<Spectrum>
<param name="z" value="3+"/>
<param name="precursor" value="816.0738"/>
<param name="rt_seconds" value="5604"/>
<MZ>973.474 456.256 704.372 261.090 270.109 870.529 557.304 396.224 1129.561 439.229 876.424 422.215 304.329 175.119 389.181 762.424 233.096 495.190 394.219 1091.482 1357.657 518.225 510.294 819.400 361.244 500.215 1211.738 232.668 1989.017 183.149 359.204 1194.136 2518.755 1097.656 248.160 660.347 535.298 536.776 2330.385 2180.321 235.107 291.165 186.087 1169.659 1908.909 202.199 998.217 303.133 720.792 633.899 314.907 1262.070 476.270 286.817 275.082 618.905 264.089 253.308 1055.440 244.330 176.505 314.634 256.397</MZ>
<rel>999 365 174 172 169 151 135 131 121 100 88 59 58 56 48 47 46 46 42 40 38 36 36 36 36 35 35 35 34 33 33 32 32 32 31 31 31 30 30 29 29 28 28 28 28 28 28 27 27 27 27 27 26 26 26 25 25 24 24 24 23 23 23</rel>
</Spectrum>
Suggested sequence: MEFSPIGQGSGLLGVPGDFTPPSR, probability 0.99
Elemental formula: C109H168N28O34S
Calculated mass: 2445.1998 Da
Order not shown by the fragments: M1-E2, F3-S4, P5-G11, P22-S23
Fragment annotation: 175.119 y(1); 186.087 int. GQ; 233.096 a(2); 235.107 int. FS; 261.090 b(2); 270.109 int. PGD; 359.204 y(3); 396.224 int. PIGQ; 439.229 y(4)-17; 456.256 y(4); 495.190 b(4); 518.225 int. PGDFT; 536.776 y(10)^2; 557.304 y(5); 704.372 y(6); 819.400 y(7); 876.424 y(8); 973.474 y(9); 1091.482 b(11); 1129.561 y(11); 1357.657 b(14)-17

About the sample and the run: Proteolysis was carried out with trypsin. The mass spectrometer was Q Exactive.